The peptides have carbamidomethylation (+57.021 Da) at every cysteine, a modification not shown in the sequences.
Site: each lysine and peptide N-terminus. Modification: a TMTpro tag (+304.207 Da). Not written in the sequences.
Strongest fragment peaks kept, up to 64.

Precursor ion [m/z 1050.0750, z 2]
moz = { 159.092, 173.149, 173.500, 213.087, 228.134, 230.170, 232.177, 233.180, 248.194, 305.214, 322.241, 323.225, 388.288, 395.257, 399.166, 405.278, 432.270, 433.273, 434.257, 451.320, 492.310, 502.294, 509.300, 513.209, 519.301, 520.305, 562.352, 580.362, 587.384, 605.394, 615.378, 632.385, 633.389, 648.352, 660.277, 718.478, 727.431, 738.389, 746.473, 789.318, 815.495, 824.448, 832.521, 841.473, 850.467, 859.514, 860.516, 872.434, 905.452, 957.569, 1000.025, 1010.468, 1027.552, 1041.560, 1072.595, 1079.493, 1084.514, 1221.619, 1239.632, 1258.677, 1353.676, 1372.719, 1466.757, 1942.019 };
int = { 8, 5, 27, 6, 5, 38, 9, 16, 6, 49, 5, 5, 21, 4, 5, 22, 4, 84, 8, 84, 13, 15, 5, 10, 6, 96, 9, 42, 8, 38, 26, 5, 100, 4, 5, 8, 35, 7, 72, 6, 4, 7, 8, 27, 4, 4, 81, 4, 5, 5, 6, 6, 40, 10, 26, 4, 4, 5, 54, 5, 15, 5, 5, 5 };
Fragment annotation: 451.320 (y1) | 580.362 (y2) | 727.431 (y3) | 841.473 (y4) | 1027.552 (y5) | 1239.632 (y7) | 1353.676 (y8) | 1466.757 (y9) | 433.273 (b1) | 520.305 (b2) | 633.389 (b3) | 746.473 (b4) | 860.516 (b5) | 957.569 (b6) | 1072.595 (b7) | 1258.677 (b8) | 1372.719 (b9) | 562.352 (y2-18) | 824.448 (y4-17) | 1221.619 (y7-18) | 502.294 (b2-18) | 615.378 (b3-18) | 405.278 (a1) | 492.310 (a2) | 605.394 (a3) | 718.478 (a4) | 832.521 (a5) | 1041.560 (parent-17(2+)) | 213.087 (int. PD) | 228.134 (int. IN) | 399.166 (int. PDW) | 513.209 (int. NPDW) | 660.277 (int. PDWNF) | 789.318 (int. PDWNFE) | 159.092 (imm(W)) | 305.214 (intact tag)
Proposed peptide: QSIINPDWNFEK
Confidence in the match: very strong
Chemical formula: C84[13C]14H149N19[15N]4O27 | Theoretical neutral mass: 2098.1344 Da | Precursor mass error: +0.5 ppm

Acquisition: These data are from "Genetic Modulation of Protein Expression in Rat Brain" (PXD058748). Taxon: Rattus norvegicus. The sample: material: whole brain. Protease for the digest: trypsin. MS/MS on Orbitrap Fusion, fragmentation by HCD.